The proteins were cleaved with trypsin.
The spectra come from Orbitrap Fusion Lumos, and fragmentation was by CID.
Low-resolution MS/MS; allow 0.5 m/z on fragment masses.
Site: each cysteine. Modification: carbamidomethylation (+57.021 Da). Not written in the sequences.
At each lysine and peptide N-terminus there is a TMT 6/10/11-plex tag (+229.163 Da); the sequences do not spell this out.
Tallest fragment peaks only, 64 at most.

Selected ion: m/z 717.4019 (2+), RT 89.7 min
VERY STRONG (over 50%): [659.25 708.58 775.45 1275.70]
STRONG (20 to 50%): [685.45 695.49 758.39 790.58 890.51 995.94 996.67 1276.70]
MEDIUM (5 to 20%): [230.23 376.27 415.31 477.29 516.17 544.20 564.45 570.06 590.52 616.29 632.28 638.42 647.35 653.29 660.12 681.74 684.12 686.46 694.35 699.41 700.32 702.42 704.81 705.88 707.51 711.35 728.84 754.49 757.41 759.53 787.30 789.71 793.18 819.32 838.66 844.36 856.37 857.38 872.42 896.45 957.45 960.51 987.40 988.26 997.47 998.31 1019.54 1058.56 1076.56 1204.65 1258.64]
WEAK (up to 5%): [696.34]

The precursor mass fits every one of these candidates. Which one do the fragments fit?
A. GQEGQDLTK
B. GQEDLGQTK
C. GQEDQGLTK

Choose C, GQEDQGLTK. Matched ions (b and y): 11 for A, 10 for B and 14 for C.

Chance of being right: 99%
Peaks accounted for: 376.27 y1, 415.31 b2, 477.29 y2, 516.17 a3, 544.20 b3, 590.52 y3, 647.35 y4, 659.25 b4, 660.12 b4+i, 708.58 precursor-H2O(2+), 757.41 y5-H2O, 758.39 y5-NH3, 759.53 y5-NH3+i, 775.45 y5, 787.30 b5, 844.36 b6, 872.42 y6-H2O, 890.51 y6, 957.45 b7, 1019.54 y7, 1058.56 b8